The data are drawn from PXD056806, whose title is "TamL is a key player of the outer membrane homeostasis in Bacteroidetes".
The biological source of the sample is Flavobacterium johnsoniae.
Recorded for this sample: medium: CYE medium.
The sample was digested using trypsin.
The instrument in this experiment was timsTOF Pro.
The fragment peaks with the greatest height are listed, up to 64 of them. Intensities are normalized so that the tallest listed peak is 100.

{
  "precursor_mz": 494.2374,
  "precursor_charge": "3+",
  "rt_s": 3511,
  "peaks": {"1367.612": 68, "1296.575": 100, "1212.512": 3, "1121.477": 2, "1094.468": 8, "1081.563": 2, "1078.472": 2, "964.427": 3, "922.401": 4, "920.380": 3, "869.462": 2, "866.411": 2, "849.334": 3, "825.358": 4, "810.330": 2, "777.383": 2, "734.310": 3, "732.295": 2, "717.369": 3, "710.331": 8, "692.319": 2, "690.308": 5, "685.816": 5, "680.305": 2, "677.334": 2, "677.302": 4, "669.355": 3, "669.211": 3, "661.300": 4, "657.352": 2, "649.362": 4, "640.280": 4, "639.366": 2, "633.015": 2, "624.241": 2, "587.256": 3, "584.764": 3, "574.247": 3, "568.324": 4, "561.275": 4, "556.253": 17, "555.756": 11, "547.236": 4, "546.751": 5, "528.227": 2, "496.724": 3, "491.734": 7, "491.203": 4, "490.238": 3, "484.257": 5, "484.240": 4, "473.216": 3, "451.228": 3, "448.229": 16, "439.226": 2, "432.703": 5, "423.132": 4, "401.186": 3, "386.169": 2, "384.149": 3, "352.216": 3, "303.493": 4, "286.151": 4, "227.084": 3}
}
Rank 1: LAWERDFDC[Carbamidomethyl]IR (99%)
Mods: carbamidomethylation on C9; Theoretical neutral mass: 1479.6929 Da; Matched intensity: 57%; Backbone bonds with an ion: 6 of 10; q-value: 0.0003; Measured neutral mass: 1479.690 Da; Order taken from the database: E4-R5, F7-D8, C9-R11
Assignments:
  286.151 internal ER
  423.132 internal FDC[Carbamidomethyl]
  448.229 y3
  546.751 y8-H2O^2
  547.236 y8-NH3^2
  555.756 y8^2
  587.256 internal WERD
  640.280 y9-NH3^2
  692.319 y5-H2O
  710.331 y5
  825.358 y6
  964.427 y7-NH3
  1296.575 y9
  1367.612 y10